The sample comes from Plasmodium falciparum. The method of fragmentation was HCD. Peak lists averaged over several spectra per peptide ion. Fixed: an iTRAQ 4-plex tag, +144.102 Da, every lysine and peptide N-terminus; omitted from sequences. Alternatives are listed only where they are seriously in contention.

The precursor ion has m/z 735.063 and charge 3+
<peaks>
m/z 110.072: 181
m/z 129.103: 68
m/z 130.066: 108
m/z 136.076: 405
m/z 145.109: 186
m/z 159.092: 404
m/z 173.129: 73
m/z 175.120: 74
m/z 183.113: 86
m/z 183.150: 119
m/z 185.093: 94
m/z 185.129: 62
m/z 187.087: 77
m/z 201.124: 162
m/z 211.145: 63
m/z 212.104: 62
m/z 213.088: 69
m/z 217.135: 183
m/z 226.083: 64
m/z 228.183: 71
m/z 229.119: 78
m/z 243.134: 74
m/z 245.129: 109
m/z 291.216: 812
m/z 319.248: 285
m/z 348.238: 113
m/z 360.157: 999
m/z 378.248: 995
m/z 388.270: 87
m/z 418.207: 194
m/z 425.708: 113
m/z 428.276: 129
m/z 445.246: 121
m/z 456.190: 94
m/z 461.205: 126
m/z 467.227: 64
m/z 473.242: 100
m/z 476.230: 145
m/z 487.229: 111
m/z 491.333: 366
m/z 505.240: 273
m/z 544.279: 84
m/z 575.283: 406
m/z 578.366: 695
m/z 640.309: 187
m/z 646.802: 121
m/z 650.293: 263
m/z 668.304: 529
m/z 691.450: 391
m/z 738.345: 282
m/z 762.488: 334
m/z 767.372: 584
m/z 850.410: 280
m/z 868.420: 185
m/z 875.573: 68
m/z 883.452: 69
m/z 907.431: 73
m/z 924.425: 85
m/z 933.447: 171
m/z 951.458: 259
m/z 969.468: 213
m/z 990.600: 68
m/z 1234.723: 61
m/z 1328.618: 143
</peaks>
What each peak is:
y1 291.216
y2 378.248
y3 491.333
y4 578.366
y5 691.450
y6 762.488
y7 875.573
y8 990.600
y10 1234.723
b3 418.207
b4 505.240
b5 668.304
b6 767.372
b7 868.420
b8 969.468
b11 1328.618
b4-H2O 487.229
b5-H2O 650.293
b7-H2O 850.410
b8-H2O 951.458
a5 640.309
internal VT-CO 173.129
internal VT-H2O 183.113
internal IA 185.129
internal VT 201.124
internal PF-CO 217.135
internal DI 229.119
internal PF 245.129
internal PFD 360.157
internal TPFD 461.205
internal PFDI 473.242
internal PFDIA 544.279
immonium Y 136.076
intact tag 145.109
Possible sequences:
#1 SGESYVTTPFDIALSISK | 99%
Mods: only the fixed ones; Molecular formula: C94[13C]6H159N21[15N]2O32